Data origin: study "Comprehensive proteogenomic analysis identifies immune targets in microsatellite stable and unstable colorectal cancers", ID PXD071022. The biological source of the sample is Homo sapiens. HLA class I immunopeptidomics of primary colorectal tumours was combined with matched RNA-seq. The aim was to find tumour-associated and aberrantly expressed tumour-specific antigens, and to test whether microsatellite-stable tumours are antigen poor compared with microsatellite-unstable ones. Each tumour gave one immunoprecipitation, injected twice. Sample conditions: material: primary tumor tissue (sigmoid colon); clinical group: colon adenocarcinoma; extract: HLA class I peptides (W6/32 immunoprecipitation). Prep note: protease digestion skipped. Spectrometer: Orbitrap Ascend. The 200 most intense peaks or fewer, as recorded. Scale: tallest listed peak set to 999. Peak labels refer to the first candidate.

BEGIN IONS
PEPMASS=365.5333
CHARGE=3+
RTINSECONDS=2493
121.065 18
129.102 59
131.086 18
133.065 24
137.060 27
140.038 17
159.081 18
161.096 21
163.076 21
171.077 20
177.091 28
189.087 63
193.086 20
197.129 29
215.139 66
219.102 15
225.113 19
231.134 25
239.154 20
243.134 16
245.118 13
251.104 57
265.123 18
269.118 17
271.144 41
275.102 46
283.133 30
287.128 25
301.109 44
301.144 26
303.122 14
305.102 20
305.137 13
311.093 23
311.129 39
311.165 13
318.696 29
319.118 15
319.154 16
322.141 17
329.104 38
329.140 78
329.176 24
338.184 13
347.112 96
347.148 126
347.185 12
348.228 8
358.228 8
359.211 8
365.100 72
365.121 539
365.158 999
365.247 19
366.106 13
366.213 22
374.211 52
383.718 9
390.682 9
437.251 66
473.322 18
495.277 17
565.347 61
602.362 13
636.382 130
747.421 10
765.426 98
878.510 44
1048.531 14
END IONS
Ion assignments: 338.184 y2+, 437.251 y3+, 565.347 y4+, 636.382 y5+, 318.696 y5++, 765.426 y6+, 878.510 y7+, 747.421 y6-H2O+, 374.211 y6-H2O++, 495.277 y8-H2O++, 189.087 a2+
Best candidate: SEIEAKVRY
Confidence: firm, 99%
Calculated mass: 1093.5768 Da
Intensity explained: 16%
Bond coverage: 6 of 8
Organism: Homo sapiens